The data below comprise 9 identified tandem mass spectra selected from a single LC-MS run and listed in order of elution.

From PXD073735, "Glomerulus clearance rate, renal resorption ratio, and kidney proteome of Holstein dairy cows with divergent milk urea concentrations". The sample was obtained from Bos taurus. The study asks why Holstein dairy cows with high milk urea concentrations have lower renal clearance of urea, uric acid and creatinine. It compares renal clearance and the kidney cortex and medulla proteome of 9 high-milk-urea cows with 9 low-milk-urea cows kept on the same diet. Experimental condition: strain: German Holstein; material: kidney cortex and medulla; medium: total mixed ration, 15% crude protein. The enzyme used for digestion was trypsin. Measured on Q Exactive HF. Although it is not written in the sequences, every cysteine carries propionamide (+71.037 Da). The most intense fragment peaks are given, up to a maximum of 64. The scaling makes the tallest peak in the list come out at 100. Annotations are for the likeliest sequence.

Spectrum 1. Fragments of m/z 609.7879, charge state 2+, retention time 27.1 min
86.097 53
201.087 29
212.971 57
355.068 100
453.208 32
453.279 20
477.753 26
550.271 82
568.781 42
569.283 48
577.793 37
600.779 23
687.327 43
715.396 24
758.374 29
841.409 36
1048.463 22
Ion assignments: 550.271: y5 | 687.327: y6 | 758.374: y7 | 453.208: y8++ | 201.087: b2 | 841.409: y8-CH4SO | 577.793: precursor-CH4SO++ | 600.779: precursor-H2O++ | 86.097: imm(L/I)
Sequence: EALM[+15.9949]AHGFGNR
Probability: 99%
Could also be: -
Elemental formula: C51H79N17O16S
Calculated monoisotopic mass: 1217.5611 Da
Explained intensity: 52%
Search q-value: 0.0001

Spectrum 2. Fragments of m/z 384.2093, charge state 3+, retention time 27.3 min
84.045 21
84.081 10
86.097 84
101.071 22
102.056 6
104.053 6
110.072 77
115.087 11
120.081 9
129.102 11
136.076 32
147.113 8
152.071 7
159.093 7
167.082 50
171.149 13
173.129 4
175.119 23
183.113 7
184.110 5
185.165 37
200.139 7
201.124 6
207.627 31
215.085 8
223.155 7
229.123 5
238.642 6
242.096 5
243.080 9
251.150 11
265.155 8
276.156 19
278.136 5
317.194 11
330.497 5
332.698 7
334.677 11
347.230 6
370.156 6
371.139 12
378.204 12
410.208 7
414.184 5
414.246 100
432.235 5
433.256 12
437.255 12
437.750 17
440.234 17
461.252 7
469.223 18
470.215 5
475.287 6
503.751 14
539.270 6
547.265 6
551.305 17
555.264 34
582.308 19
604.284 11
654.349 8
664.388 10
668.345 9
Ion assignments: 175.119: y1 | 317.194: y3 | 414.246: y4 | 207.627: y4++ | 551.305: y5 | 276.156: y5++ | 664.388: y6 | 332.698: y6++ | 437.750: y8-NH3++ | 242.096: b2-H2O | 243.080: b2-NH3 | 370.156: b3-H2O | 371.139: b3-NH3 | 469.223: b4-H2O | 582.308: b5-H2O | 101.071: a1 | 378.204: precursor-H2O+++ | 223.155: internal LH-CO | 251.150: internal LH | 84.045: imm(Q-NH3) | 86.097: imm(L/I) | 104.053: imm(M) | 110.072: imm(H)
Sequence: QMQVLHPAAR
Probability: 99%
Could also be: -
Elemental formula: C49H83N17O13S
Calculated monoisotopic mass: 1149.6077 Da
Explained intensity: 55%
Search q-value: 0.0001

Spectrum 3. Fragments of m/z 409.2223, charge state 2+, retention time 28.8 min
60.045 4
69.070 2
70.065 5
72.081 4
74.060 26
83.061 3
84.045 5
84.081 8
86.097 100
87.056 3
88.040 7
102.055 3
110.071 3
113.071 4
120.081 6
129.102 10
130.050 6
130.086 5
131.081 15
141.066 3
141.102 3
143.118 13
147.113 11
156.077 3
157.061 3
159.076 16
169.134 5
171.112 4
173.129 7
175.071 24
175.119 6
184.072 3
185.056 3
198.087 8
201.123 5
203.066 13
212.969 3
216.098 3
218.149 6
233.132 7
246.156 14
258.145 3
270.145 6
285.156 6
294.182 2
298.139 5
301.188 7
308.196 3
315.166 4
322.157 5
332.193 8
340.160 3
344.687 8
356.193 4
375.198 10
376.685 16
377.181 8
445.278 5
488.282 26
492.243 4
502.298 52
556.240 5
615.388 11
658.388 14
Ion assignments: 147.113: y1 | 218.149: y2 | 332.193: y3 | 445.278: y4 | 502.298: y5 | 615.388: y6 | 308.196: y6++ | 203.066: b2 | 129.102: y1-H2O | 130.086: y1-NH3 | 201.123: y2-NH3 | 315.166: y3-NH3 | 185.056: b2-H2O | 298.139: b3-H2O | 88.040: a1 | 175.071: a2 | 143.118: internal IG-CO | 171.112: internal IG | 258.145: internal SIG | 285.156: internal GLN | 356.193: internal GLNA | 60.045: imm(S) | 84.081: imm(K-NH3) | 86.097: imm(L/I) | 87.056: imm(N)
Sequence: DSIGLNAK
Probability: 99%
Could also be: -
Elemental formula: C34H60N10O13
Calculated monoisotopic mass: 816.4341 Da
Explained intensity: 53%
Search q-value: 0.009

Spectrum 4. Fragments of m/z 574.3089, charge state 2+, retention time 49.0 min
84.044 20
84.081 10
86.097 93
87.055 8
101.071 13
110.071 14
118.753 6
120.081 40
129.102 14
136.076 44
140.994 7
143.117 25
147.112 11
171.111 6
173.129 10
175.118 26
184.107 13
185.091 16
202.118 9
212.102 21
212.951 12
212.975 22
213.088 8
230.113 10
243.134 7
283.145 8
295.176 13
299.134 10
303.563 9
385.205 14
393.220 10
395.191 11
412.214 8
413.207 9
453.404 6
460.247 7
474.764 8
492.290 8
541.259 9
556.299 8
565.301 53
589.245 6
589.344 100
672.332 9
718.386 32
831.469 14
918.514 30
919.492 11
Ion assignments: 175.118: y1 | 393.220: y3 | 492.290: y4 | 589.344: y5 | 295.176: y5++ | 718.386: y6 | 831.469: y7 | 230.113: b2 | 212.102: b2-H2O | 213.088: b2-NH3 | 299.134: b3-H2O | 412.214: b4-H2O | 413.207: b4-NH3 | 541.259: b5-H2O | 101.071: a1 | 202.118: a2 | 565.301: precursor-H2O++ | 143.117: internal VA-CO | 171.111: internal VA | 243.134: internal LE | 84.044: imm(E-H2O) | 86.097: imm(L/I) | 120.081: imm(F)
Sequence: QTSLEPVAFR
Probability: 99%
Could also be: -
Elemental formula: C51H82N14O16
Calculated monoisotopic mass: 1146.6033 Da
Explained intensity: 63%
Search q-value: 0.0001

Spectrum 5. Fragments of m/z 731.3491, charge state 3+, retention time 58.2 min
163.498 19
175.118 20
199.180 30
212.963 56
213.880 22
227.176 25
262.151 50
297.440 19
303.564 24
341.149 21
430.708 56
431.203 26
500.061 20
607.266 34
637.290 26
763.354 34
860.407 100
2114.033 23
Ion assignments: 175.118: y1 | 262.151: y2 | 607.266: y5 | 763.354: y7 | 860.407: y8 | 430.708: y8++ | 227.176: b2 | 199.180: a2
Sequence: IIEPNELTYSGDPGVETDSR
Probability: 90%
Could also be: -
Elemental formula: C93H146N24O37
Calculated monoisotopic mass: 2191.0281 Da
Explained intensity: 58%
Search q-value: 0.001

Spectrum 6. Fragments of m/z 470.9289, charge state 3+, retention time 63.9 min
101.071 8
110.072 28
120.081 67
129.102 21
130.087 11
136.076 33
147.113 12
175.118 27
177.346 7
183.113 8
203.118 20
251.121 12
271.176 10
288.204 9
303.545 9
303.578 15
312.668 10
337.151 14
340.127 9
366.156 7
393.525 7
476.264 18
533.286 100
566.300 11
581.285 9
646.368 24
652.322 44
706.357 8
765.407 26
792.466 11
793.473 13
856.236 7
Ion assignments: 175.118: y1 | 288.204: y2 | 476.264: y4 | 533.286: y5 | 646.368: y6 | 581.285: b5 | 652.322: b6 | 765.407: b7 | 271.176: y2-NH3 | 101.071: imm(Q) | 110.072: imm(H)
Sequence: LMHQAALLGGMIR
Probability: 99%
Could also be: -
Elemental formula: C61H107N19O15S2
Calculated monoisotopic mass: 1409.7635 Da
Explained intensity: 49%
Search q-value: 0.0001

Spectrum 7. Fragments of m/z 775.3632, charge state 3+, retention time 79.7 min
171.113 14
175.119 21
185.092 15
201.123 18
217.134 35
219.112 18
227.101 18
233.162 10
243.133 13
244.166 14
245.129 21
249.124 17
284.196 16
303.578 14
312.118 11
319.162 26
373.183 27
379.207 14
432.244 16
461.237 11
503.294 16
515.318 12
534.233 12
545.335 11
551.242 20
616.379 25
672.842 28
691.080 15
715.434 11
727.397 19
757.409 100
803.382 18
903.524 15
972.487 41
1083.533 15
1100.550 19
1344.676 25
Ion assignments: 319.162: y3 | 432.244: y4 | 545.335: y5 | 757.409: y7 | 379.207: y7++ | 972.487: y9 | 1100.550: y10 | 1344.676: y12 | 672.842: y12++ | 1083.533: y10-NH3 | 284.196: internal LIG | 373.183: internal PFQ
Sequence: EMYDDGVGLPFQSQPDLIGDK
Probability: 90%
Could also be: -
Elemental formula: C102H154N24O36S
Calculated monoisotopic mass: 2323.0678 Da
Explained intensity: 45%
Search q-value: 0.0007
Further peaks fit a co-eluting peptide: AFLEVNEEGSEAAASTVISIAGR, 3+, precursor 774.39. Ions: 175.119: y1 | 219.112: b2 | 461.237: b4 | 503.294: y5 | 616.379: y6 | 903.524: y9

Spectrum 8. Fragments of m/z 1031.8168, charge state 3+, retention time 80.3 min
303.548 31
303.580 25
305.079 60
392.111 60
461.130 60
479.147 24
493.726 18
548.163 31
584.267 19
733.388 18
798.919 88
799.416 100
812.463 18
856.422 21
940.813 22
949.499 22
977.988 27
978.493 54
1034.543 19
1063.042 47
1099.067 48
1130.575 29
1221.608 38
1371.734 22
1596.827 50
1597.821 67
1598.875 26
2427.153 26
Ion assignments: 1130.575: y9 | 1371.734: y11 | 1596.827: y13 | 798.919: y13++ | 856.422: y14++ | 949.499: y16++ | 977.988: y17++ | 1034.543: y18++ | 1063.042: y19++ | 305.079: b2 | 392.111: b3 | 479.147: b4 | 461.130: b4-H2O | 548.163: b5-H2O | 799.416: y13++ isotope | 978.493: y17++ isotope | 1597.821: y13 isotope
Sequence: [+42.0106]-M[+15.9949]DSSSSSSAAGLGSVDPQLQHFIEVETQK
Probability: 90%
Could also be: -
Elemental formula: C129H205N35O51S
Calculated monoisotopic mass: 3092.4244 Da
Explained intensity: 73%
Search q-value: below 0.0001

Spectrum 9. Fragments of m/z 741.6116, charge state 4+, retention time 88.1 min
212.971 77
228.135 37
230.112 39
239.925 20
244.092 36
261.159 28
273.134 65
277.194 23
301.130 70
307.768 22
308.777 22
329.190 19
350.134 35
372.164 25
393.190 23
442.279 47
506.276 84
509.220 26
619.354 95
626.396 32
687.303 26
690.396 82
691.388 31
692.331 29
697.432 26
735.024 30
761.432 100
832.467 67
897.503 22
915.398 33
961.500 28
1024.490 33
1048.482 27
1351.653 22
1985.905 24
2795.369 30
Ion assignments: 393.190: y3 | 506.276: y4 | 619.354: y5 | 690.396: y6 | 761.432: y7 | 832.467: y8 | 961.500: y9 | 1351.653: y12 | 301.130: b2 | 372.164: b3 | 915.398: b8 | 329.190: y3-CH4SO | 442.279: y4-CH4SO | 626.396: y6-CH4SO | 697.432: y7-CH4SO | 1985.905: b18-NH3 | 273.134: a2 | 228.135: internal NI | 230.112: internal QT | 244.092: internal DQ | 350.134: internal SFD
Sequence: NWADAQTQIQNIAASFDQEAAAILM[+15.9949]AR
Probability: 90%
Could also be: -
Elemental formula: C127H199N37O43S
Calculated monoisotopic mass: 2962.4243 Da
Explained intensity: 69%
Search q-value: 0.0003